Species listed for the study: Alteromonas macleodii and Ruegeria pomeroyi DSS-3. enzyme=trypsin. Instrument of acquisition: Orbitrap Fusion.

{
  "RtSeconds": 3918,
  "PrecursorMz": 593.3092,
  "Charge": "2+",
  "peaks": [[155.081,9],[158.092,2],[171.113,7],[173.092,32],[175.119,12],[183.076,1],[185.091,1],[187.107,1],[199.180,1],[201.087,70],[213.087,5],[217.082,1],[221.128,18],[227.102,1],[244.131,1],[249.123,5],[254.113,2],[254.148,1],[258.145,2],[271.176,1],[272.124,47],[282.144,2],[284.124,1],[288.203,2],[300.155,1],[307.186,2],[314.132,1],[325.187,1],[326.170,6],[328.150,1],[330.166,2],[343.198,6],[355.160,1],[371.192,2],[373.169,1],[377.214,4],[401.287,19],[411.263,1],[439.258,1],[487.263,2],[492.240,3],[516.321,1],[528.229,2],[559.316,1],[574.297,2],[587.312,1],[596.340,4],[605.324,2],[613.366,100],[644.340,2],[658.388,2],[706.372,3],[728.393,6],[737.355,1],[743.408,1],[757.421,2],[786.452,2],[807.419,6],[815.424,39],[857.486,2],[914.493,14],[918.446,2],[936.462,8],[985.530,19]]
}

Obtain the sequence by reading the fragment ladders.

For precursor m/z 593.3092 and charge 2+: neutral mass 1184.604 Da.

The y ions, taken from the C-terminus, build up from water plus a proton (19.018):
y1 175.119: +156.101 = R
y2 288.203: +113.084 = L/I
y3 401.287: +113.084 = L/I
y5 613.366: +212.079 = maybe D + P; order not shown
y6 728.393: +115.027 = D
y7 815.424: +87.031 = S
y8 914.493: +99.069 = V
y9 985.530: +71.037 = A
Last y -> MH+ (whole peptide): 200.08 = maybe A + E; order not shown

For the b series, read from the N-terminus and start from a proton (1.007):
b2 201.087: +200.080 = maybe A + E; order not shown
b3 272.124: +71.037 = A
b4 371.192: +99.068 = V

The steps fix <gap 200.080>AVSD<gap 212.079>LLR, where a mass stands for residues that they leave open. I and L are not distinguished.

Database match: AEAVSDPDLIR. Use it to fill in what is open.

AE weighs 200.080, for the gap of 200.080.
PD weighs 212.080, for the gap of 212.079.
Peptide mass: 1184.604 Da (calculated).

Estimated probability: 99%
Peak identities: y5+ 613.366 | b2+ 201.087 | b3+ 272.124 | y7+ 815.424 | a2+ 173.092 | y9+ 985.530 | y3+ 401.287 | y8+ 914.493 | y1+ 175.119 | internal AV 171.113 | y6+ 728.393 | a4+ 343.198 | internal PDL 326.170 | internal DP 213.087 | y5-NH3+ 596.340 | y5++ 307.186 | b4+ 371.192 | b3-H2O+ 254.113 | y2+ 288.203 | internal EAV-H2O 282.144 | internal AVS 258.145 | y1-NH3+ 158.092 | internal PDLI 439.258 | y2-NH3+ 271.176 | internal DP-CO 185.091 | internal VS 187.107 | a3+ 244.131 | internal AVSD 373.169 | internal EAV 300.155 | b2-H2O+ 183.076
Probable co-eluting peptide: TFETTLDTTR, charge 2, m/z 592.79; its peaks: b2+ 249.123 | y3+ 377.214 | y4+ 492.240 | y5+ 605.324 | y6+ 706.372 | y7+ 807.419 | y8+ 936.462